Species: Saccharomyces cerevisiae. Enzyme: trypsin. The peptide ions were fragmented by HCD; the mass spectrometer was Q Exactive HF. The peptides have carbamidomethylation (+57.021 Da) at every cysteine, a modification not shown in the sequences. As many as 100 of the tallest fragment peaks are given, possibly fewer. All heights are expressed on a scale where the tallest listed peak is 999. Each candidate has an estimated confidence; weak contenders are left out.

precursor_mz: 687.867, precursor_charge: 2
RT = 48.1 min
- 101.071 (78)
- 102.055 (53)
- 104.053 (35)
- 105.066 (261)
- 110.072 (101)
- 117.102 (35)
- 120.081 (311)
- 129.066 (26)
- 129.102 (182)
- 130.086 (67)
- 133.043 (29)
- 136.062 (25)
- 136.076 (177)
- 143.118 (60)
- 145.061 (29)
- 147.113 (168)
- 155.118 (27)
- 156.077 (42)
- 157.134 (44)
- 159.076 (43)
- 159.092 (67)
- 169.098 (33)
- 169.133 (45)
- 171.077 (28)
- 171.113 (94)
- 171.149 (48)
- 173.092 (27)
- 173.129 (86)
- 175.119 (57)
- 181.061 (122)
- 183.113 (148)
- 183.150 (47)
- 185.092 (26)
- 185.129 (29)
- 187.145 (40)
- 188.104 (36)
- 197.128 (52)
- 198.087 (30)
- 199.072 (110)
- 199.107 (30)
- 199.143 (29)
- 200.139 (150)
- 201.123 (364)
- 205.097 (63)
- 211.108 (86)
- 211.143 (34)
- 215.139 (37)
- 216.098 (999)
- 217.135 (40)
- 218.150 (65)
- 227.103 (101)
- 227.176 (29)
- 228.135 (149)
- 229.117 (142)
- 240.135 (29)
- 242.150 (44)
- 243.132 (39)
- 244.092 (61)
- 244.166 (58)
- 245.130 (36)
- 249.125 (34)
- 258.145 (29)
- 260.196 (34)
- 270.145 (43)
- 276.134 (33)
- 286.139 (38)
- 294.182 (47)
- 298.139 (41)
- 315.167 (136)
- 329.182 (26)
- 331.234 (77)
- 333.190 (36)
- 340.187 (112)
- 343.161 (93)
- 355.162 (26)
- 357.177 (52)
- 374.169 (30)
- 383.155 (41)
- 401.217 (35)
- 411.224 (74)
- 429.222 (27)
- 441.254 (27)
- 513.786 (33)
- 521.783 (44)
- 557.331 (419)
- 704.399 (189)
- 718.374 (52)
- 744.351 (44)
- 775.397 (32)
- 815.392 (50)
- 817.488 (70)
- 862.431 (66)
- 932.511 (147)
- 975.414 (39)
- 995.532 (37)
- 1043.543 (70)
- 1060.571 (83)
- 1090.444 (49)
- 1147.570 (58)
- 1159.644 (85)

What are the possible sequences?
SQVQDIFPELAK (secure)

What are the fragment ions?
101.071 (Imm-Q) | 102.055 (Imm-E) | 120.081 (Imm-F) | 129.102 (y1-H2O) | 130.086 (y1-NH3) | 147.113 (y1) | 157.134 (internal-LA-CO) | 185.129 (internal-LA) | 188.104 (a2) | 198.087 (b2-H2O) | 199.072 (b2-NH3) | 199.107 (internal-PE-CO) | 200.139 (y2-H2O) | 201.123 (y2-NH3) | 215.139 (internal-EL-CO) | 216.098 (b2) | 217.135 (internal-FP-CO) | 218.150 (y2) | 227.103 (internal-PE) | 228.135 (internal-QV) | 229.117 (internal-DI) | 243.132 (internal-EL) | 244.092 (internal-QD) | 245.130 (internal-FP) | 298.139 (b3-NH3) | 315.167 (b3) | 331.234 (y3) | 340.187 (internal-PEL) | 343.161 (internal-VQD) | 357.177 (internal-QDI) | 374.169 (internal-FPE) | 411.224 (internal-PELA) | 521.783 (y9-H2O++) | 557.331 (y5) | 704.399 (y6) | 817.488 (y7) | 932.511 (y8) | 1043.543 (y9-NH3) | 1060.571 (y9) | 1159.644 (y10)

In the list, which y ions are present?
y1, y2, y3, y5, y6, y7, y8, y9 and y10.

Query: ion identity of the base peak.
m/z 216.098: b2, the first 2 residues (SQ), charge 1+.